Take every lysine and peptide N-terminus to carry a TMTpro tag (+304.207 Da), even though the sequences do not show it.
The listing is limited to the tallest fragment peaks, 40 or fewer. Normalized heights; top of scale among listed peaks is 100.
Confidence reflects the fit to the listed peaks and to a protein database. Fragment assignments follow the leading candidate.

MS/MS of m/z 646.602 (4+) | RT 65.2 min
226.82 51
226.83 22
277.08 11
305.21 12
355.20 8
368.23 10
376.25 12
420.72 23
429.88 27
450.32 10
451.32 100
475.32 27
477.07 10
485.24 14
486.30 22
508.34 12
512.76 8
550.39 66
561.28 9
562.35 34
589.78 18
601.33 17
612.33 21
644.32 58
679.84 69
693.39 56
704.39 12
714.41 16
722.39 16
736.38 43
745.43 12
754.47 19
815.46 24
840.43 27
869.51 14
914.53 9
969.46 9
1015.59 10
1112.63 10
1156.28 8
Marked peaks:
  679.84 b10++
  644.32 b9++
  736.38 b11++
  429.88 b9+++
  815.46 y7
  486.30 y4
  601.33 y5
  714.41 y6
  305.21 tag ion
  368.23 y3-NH3
  1112.63 y10
  914.53 y8
Leading candidate: VRDVM[Oxidation]HGGDALPTVTLDTPIR, probability 35%

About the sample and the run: The peptides result from digestion with trypsin. Instrument used: Orbitrap Fusion Lumos.